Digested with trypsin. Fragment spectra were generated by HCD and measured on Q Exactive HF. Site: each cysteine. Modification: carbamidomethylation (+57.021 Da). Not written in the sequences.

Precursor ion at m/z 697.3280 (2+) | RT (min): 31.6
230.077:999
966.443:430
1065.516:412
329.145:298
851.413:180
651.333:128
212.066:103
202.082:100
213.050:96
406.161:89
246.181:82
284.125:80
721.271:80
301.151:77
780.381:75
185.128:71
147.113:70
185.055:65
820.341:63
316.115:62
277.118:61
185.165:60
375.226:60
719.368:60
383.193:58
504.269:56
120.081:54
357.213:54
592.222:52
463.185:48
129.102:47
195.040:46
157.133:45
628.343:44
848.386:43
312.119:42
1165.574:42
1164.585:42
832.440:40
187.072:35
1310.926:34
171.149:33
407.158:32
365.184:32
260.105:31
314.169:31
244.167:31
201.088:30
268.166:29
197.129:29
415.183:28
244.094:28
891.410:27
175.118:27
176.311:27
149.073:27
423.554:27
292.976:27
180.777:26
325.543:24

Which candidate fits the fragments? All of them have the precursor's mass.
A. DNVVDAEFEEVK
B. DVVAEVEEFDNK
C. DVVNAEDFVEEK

A (DNVVDAEFEEVK).

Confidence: 99%
Peak labels: 147.113 (y_1); 246.181 (y_2); 375.226 (y_3); 504.269 (y_4); 651.333 (y_5); 780.381 (y_6); 851.413 (y_7); 966.443 (y_8); 1065.516 (y_9); 1164.585 (y_10); 230.077 (b_2); 329.145 (b_3); 129.102 (y_1-H2O); 357.213 (y_3-H2O); 212.066 (b_2-H2O); 213.050 (b_2-NH3); 312.119 (b_3-NH3); 202.082 (a_2); 301.151 (a_3); 187.072 (int(DA)); 201.088 (int(AE)); 277.118 (int(EF)); 314.169 (int(VVD)); 316.115 (int(DAE)); 406.161 (int(EFE)); 415.183 (int(VDAE)); 463.185 (int(DAEF)); 120.081 (imm F)